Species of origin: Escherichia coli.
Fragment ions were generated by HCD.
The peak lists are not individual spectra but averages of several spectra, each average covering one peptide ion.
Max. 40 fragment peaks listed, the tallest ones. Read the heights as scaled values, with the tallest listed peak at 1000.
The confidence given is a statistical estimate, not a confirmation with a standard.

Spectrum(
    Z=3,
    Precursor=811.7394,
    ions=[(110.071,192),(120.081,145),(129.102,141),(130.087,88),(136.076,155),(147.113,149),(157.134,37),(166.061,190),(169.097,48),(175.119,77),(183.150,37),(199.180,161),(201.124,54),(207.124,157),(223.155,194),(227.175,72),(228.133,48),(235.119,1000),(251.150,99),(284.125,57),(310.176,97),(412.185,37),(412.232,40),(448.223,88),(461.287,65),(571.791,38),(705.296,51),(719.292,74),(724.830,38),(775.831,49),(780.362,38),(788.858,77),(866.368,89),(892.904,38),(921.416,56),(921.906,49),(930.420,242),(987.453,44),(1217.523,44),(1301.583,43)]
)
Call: LLPHIPADQFPAQALAC(cam)ELYK + a potassium ion in place of a proton (+37.956 Da) (site open)
Estimated confidence: 90%
Protein match: Tryptophanase (tnaA, P0A853); Position in protein: 367-387
Peak labels: 110.07 (H immonium) | 120.08 (F immonium) | 129.10 (y1-H2O) | 130.09 (y1-NH3) | 136.08 (Y immonium) | 147.11 (y1) | 199.18 (a2) | 227.18 (b2) | 284.13 (int(PAD)) | 310.18 (y2) | 412.19 (int(PADQ)) | 461.29 (b4) | 724.83 (y12++) | 780.36 (y13-NH3++) | 788.86 (y13++) | 921.42 (y16-H2O++) | 921.91 (y16-NH3++) | 930.42 (y16++) | 987.45 (y8-H2O) | 1301.58 (y11)